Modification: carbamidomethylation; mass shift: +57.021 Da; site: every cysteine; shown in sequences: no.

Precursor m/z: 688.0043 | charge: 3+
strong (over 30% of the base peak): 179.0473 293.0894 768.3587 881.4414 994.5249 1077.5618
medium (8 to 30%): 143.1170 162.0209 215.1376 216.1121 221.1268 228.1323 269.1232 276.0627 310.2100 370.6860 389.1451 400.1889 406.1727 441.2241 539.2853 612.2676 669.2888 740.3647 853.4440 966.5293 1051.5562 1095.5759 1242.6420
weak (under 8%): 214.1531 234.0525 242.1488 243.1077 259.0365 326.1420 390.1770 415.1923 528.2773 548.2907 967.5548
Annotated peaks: y1 (179.05) | y2 (293.09) | y3 (406.17) | b3 (400.19) | b5 (612.27) | b6 (669.29) | b7 (768.36) | b8 (881.44) | b8^2 (441.22) | b9 (994.52) | b10 (1095.58) | b10^2 (548.29) | b11 (1242.64) | y2-NH3 (276.06) | y3-NH3 (389.15) | b6-H2O^2 (326.14) | b10-H2O (1077.56) | b10-H2O^2 (539.29) | a7 (740.36) | a8 (853.44) | a9 (966.53) | int. LT (215.14) | int. LN (228.13) | int. GGQ (243.11) | int. FGGQ (390.18)
Best match: NERPDGVLLTFGGQTALNC
Assignment confidence: secure, 99%
Mods: only the fixed ones; Molecular formula: C87H140N26O30S; Error: -1.9 ppm; Matched intensity: 81%; Cleavages seen: 11 of 18; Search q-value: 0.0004; Protein match: Multifunctional protein CAD (CAD, P27708); Protein positions: 466-484; Taxon: Homo sapiens; Neutral mass: 2060.991 Da; Specificity: one end was not made by the enzyme

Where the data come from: Sample organism: Homo sapiens. Recorded for this sample: strain: HepG2; material: cell lysate; genotype: stable expression of FLAG-tagged CAD; treatment: pull-down with bait FLAG-CAD; extract: anti-FLAG M2 affinity purification, on-bead tryptic digest. The protease here was trypsin. The peptide ions were fragmented by HCD; the mass spectrometer was Q Exactive.